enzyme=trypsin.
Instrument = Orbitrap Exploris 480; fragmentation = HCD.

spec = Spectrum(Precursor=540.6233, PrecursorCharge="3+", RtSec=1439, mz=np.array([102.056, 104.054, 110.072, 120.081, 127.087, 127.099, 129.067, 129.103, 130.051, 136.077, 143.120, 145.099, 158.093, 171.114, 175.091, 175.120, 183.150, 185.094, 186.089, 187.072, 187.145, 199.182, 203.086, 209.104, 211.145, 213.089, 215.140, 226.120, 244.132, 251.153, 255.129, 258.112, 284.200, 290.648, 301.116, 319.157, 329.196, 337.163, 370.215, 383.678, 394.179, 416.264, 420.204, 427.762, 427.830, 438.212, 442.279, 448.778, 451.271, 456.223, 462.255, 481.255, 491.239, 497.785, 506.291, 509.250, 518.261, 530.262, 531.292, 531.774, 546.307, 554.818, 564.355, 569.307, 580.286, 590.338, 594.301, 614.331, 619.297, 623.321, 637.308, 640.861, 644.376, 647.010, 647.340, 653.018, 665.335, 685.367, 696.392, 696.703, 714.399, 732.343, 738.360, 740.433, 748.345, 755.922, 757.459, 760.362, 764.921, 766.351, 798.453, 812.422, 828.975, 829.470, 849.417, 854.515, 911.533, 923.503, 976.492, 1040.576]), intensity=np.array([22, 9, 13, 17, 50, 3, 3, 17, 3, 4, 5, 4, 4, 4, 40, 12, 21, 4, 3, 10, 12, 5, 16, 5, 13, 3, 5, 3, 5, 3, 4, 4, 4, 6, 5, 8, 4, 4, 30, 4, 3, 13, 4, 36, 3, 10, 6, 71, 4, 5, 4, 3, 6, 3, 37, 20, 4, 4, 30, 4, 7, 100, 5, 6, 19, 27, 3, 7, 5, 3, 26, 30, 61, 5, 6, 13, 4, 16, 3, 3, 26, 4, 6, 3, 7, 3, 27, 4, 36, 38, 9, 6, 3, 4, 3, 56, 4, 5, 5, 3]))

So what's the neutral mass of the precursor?
The value is 1618.848 Da, the product of (m/z − 1.00728) and 3.

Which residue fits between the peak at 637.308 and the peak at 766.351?
The residue mass of glutamate (E) is 129.043, which matches the gap of 129.043.

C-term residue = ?
The residue is arginine (R).

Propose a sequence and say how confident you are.
  HAQTAAGEPLLDQLR (confidence 99%)

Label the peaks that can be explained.
* 175.120 = y1
* 416.264 = y3
* 531.292 = y4
* 644.376 = y5
* 757.459 = y6
* 854.515 = y7
* 427.762 = y7 2+
* 1040.576 = y9
* 209.104 = b2
* 337.163 = b3
* 438.212 = b4
* 509.250 = b5
* 255.129 = b5 2+
* 580.286 = b6
* 290.648 = b6 2+
* 637.308 = b7
* 319.157 = b7 2+
* 766.351 = b8
* 383.678 = b8 2+
* 976.492 = b10
* 158.093 = y1-NH3
* 740.433 = y6-NH3
* 420.204 = b4-H2O
* 491.239 = b5-H2O
* 619.297 = b7-H2O
* 748.345 = b8-H2O
* 481.255 = a5
* 738.360 = a8
* 226.120 = internal-TAA-H2O
* 244.132 = internal-TAA
* 258.112 = internal-AGE
* 102.056 = imm. E
* 110.072 = imm. H
Probable co-eluting peptide: AVLLAGDGPIR/2 at m/z 541.33, with b2 171.114, b3 284.200, y4 442.279, y6 614.331, y7 685.367, y8 798.453, y9 911.533